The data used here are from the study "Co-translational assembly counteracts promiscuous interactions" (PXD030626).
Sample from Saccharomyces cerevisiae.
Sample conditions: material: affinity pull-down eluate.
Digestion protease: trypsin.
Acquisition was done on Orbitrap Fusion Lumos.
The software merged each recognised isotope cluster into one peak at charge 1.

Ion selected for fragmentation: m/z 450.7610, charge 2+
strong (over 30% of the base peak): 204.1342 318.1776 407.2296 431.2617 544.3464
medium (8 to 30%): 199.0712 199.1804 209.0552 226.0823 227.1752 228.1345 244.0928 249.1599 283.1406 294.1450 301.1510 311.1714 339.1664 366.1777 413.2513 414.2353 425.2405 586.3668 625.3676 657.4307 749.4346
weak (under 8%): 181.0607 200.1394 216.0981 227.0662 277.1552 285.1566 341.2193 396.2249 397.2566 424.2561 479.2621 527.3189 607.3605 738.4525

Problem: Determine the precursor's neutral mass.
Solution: 899.507 Da, calculated as (m/z − 1.00728) × 2.

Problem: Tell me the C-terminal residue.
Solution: Lysine, written K.

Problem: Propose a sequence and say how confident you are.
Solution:
* ENLILNGK (firm, 99%)

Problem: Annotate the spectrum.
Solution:
* 199.1804 = int(LI-CO)
* 200.1394 = int(NL-CO)
* 204.1342 = y2
* 216.0981 = a2
* 226.0823 = b2-H2O
* 227.0662 = b2-NH3
* 227.1752 = int(LI)
* 228.1345 = int(NL)
* 244.0928 = b2
* 285.1566 = int(LNG)
* 301.1510 = y3-NH3
* 318.1776 = y3
* 339.1664 = b3-H2O
* 341.2193 = int(NLI)
* 413.2513 = y4-H2O
* 414.2353 = y4-NH3
* 431.2617 = y4
* 527.3189 = y5-NH3
* 544.3464 = y5
* 657.4307 = y6